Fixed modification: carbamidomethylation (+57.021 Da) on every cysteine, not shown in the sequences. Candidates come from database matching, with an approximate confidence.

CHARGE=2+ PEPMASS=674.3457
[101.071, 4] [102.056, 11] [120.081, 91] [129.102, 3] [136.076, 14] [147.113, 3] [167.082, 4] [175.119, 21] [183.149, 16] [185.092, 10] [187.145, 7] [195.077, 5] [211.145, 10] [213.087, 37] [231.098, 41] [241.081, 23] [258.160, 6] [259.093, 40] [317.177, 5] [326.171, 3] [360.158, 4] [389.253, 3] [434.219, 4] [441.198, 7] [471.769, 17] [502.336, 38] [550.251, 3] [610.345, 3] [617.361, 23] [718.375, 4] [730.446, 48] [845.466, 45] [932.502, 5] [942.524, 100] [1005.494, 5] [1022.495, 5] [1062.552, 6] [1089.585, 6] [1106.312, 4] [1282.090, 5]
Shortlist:
- EEFPDLDLTIR | firm, 99%
Chemical formula: C60H94N14O21; Precursor mass error: +3.7 ppm; Intensity explained: 82%; Cleavages seen: 8 of 10; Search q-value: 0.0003; Order taken from the database: T9-I10
Peaks accounted for:
- a1, 102.056
- imm. F, 120.081
- y1, 175.119
- PD-CO internal, 185.092
- PD internal, 213.087
- a2, 231.098
- b2-H2O, 241.081
- b2, 259.093
- PDL internal, 326.171
- FPD internal, 360.158
- y3, 389.253
- PDLD internal, 441.198
- y8++, 471.769
- y4, 502.336
- y5, 617.361
- y6, 730.446
- y7, 845.466
- y8, 942.524
- y9, 1089.585

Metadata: Experimental condition: organism: Treponema pedis; material: cell pellet. The protease here was trypsin. Spectra were acquired on Q Exactive.